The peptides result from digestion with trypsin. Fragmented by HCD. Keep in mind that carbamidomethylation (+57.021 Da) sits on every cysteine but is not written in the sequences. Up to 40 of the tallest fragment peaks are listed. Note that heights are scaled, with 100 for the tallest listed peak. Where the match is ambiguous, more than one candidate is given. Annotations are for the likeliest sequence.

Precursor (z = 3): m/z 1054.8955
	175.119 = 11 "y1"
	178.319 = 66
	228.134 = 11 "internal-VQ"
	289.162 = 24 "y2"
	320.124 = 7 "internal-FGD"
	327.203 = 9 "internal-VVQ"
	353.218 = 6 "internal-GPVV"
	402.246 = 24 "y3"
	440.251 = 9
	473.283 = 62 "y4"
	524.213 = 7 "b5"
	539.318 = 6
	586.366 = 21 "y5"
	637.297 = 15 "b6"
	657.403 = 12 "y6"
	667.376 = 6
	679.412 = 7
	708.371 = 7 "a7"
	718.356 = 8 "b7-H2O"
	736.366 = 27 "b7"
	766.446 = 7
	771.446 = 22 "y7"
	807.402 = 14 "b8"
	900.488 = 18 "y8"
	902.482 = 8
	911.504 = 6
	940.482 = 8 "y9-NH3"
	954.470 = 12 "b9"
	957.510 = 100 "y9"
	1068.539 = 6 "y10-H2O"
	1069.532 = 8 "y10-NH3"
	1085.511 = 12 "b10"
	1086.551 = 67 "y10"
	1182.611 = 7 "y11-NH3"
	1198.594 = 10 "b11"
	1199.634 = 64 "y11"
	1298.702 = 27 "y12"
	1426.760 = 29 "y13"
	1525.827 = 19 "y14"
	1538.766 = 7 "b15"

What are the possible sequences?
GFFGDLVAFMISGPVVVQVLEGENAIALNR [near certain]

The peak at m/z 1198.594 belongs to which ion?
That's b11 at m/z 1198.594, in other words the first 11 residues (GFFGDLVAFMI), charge 1+.

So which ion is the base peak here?
Identity of m/z 957.510: y9 - the last 9 residues (GENAIALNR), charge 1+.

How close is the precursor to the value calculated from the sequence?
The calculated m/z comes out at 1054.8934, for an error of +2.0 ppm.